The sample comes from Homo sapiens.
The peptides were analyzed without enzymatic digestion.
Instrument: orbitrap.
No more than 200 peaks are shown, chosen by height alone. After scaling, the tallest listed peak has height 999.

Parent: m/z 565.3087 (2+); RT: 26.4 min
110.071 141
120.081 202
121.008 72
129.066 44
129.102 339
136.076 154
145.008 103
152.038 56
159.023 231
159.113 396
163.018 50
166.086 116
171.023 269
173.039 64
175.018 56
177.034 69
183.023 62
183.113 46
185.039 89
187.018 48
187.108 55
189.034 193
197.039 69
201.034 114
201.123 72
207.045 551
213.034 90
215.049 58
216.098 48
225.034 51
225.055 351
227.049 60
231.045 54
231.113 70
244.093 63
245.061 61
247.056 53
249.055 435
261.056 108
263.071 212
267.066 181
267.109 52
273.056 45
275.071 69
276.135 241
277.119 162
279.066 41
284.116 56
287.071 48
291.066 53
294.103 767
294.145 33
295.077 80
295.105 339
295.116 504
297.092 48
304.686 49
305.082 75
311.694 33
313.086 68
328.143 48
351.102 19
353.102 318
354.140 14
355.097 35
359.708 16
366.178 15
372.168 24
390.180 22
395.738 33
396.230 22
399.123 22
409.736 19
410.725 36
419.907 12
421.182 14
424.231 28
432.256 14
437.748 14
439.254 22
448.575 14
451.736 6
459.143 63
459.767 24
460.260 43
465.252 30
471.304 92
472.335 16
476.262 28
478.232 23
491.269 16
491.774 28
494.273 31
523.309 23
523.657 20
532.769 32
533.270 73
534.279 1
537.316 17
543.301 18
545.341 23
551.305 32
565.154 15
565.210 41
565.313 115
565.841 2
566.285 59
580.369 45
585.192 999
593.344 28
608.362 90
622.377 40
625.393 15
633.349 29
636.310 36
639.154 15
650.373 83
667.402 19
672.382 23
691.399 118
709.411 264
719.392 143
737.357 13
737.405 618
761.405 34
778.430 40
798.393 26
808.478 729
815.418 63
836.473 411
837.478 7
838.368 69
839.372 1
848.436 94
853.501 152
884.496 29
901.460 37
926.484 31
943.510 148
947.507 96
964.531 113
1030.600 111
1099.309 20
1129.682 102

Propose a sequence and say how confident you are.
SVKRHEVQF 99%

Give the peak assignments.
808.478 a7, 737.405 b6, 836.473 b7, 159.113 a2, 709.411 a6, 276.135 y2-H2O, 120.081 imm F, 277.119 y2-NH3, 943.510 y7, 719.392 b6-H2O, 110.071 imm H, 166.086 y1, 565.313 p++, 964.531 b8, 947.507 b8-NH3, 471.304 b4, 608.362 b5, 815.418 y6, 187.108 b2, 304.686 b5++, 580.369 a5, 294.145 y2, 551.305 int. KRHE, 926.484 y7-NH3, 798.393 y6-NH3, 409.736 b7-H2O++, 366.178 int. HEV, 837.478 b7 M+1

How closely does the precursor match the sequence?
The error is -1.0 ppm, given a calculated m/z of 565.3093.

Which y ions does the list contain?
y1, y2, y6 and y7.

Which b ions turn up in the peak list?
b2, b4, b5, b6, b7 and b8.

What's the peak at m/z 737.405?
The peak at m/z 737.405 is the ion b6, which here means the first 6 residues (SVKRHE), charge 1+.